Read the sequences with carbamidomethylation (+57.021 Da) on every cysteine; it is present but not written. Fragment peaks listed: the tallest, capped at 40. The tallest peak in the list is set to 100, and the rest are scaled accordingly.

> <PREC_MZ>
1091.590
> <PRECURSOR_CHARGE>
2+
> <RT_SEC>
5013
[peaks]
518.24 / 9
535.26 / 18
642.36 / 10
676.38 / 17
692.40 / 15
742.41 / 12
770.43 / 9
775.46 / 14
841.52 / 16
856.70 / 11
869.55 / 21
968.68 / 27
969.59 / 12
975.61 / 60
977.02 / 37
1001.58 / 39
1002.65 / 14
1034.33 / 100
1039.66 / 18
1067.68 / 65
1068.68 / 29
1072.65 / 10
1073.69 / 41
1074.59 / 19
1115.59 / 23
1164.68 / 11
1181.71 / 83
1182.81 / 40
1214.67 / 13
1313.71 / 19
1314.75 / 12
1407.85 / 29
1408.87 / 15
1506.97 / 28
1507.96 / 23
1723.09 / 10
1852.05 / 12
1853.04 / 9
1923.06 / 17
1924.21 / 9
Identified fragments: 642.36 -> b6+; 676.38 -> y6+; 742.41 -> a7+; 770.43 -> b7+; 775.46 -> y7+; 841.52 -> a8+; 869.55 -> b8+; 968.68 -> b9+; 969.59 -> b9+ isotope; 1001.58 -> y9+; 1002.65 -> y9+ isotope; 1034.33 -> y19++; 1039.66 -> a10+; 1067.68 -> b10+; 1068.68 -> b10+ isotope; 1115.59 -> y10+; 1164.68 -> b11-NH3+; 1181.71 -> b11+; 1182.81 -> b11+ isotope; 1214.67 -> y11+; 1313.71 -> y12+; 1314.75 -> y12+ isotope; 1407.85 -> b13+; 1408.87 -> b13+ isotope; 1506.97 -> b14+; 1507.96 -> b14+ isotope; 1723.09 -> b16+; 1852.05 -> b17+; 1853.04 -> b17+ isotope; 1923.06 -> b18+; 1924.21 -> b18+ isotope
Candidate sequences: {"DRTGIVQVVVNPEVSEEALK": 0.99}
Share of listed intensity explained: 77%
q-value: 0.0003
Taxon: Thermaerobacillus caldiproteolyticus
Observed mass: 2181.165 Da
Order taken from the database: R2-V6, P12-E13, S15-E16, L19-K20

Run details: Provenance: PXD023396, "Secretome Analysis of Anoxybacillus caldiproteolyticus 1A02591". Organism(s): Thermaerobacillus caldiproteolyticus. Conditions of this sample: strain: 1A02591; material: culture supernatant (secretome); medium: casein medium (0.3% casein, 0.2% yeast extract, artificial seawater, pH 7.5); time: 12 h growth at 55°C; extract: TCA/acetone precipitated proteins, trypsin digest; genome: JAEILW000000000. Protein cleavage by trypsin. The instrument in this experiment was LTQ Orbitrap Elite; ions were fragmented by CID. Fragment m/z values are accurate only to about 0.5.